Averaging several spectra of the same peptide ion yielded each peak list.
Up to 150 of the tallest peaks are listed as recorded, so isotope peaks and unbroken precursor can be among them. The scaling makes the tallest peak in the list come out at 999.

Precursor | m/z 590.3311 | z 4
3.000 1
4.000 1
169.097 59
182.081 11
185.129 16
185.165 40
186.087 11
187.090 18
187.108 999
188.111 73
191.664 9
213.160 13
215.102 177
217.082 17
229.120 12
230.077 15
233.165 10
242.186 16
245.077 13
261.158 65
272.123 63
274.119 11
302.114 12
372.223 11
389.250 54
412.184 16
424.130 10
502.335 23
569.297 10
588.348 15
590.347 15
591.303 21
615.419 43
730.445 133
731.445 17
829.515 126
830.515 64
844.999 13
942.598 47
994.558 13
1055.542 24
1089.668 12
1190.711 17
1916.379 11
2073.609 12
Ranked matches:
1. DVGVDNAGAKAGLTFLVDLIKNK | 99%
PTMs: none; Elemental formula: C105H176N28O33; Share of listed intensity explained: 86%; Bonds covered: 12 of 22; Protein match: Maltose/maltodextrin-binding periplasmic protein (malE, P0AEX9); Order taken from the database: D1-V2, D5-L13, N22-K23
Fragment annotation:
- y2, 261.158
- y3, 389.250
- y4, 502.335
- y5, 615.419
- y6, 730.445
- y7, 829.515
- y8, 942.598
- y9, 1089.668
- y10, 1190.711
- y19²⁺, 994.558
- b2, 215.102
- b3, 272.123
- y3-NH3, 372.223
- a2, 187.108
- int(LV-CO), 185.165
- int(NA), 186.087
- int(LV), 213.160
- int(DL), 229.120
- int(DN), 230.077
- int(IK), 242.186
- a2 isotope, 188.111
- y6 isotope, 731.445
- y7 isotope, 830.515

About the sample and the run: The sample was taken from Escherichia coli. Precursor fragmentation: HCD.